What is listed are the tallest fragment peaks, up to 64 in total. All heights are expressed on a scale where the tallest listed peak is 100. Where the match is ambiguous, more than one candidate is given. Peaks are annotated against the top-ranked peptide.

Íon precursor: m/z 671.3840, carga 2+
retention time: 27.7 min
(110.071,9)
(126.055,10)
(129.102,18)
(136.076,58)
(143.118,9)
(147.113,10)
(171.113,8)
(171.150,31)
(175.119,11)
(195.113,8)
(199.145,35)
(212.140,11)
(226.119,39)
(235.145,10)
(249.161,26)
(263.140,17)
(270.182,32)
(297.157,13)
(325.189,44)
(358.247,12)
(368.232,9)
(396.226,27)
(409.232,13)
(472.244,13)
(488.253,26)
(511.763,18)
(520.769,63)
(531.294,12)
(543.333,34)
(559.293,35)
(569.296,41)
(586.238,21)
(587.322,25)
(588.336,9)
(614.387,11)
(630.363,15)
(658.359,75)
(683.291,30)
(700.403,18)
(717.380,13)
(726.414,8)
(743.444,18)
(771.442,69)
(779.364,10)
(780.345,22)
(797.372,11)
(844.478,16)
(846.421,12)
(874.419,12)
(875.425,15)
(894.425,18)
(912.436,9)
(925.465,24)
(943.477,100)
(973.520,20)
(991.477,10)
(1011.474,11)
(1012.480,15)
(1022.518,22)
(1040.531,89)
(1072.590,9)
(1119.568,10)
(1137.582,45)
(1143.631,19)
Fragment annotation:
ion	m/z
y(1)-H2O	129.102
y(1)	147.113
a(2)	171.150
b(2)	199.145
b(3)	270.182
y(6)	614.387
y(8)	844.478
y(9)	973.520
y(10)	1072.590
y(11)	1143.631
ID: VVAVETEAPVVTK
Estimated confidence: 90%
Other contenders: none
Molecular formula: C60H104N14O20 | Calculated mass: 1340.7551 Da | Mass error: -1.3 ppm | Share of listed intensity explained: 13% | Backbone bonds with an ion: 6 of 12 | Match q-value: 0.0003 | Protein: Aluminum tubes, isoform G (alt, Q960Y8) | Residues: 229-241 | Protein's organism: Drosophila melanogaster | Neutral mass: 1340.753 Da

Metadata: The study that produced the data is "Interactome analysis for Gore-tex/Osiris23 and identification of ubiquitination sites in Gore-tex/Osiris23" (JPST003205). Sample source (organism): Drosophila melanogaster. Recorded for this sample: strain: Schneider 2 (S2) cells; material: cultured cells; medium: Sf-900II serum-free medium. Proteins were subjected to digestion with trypsin.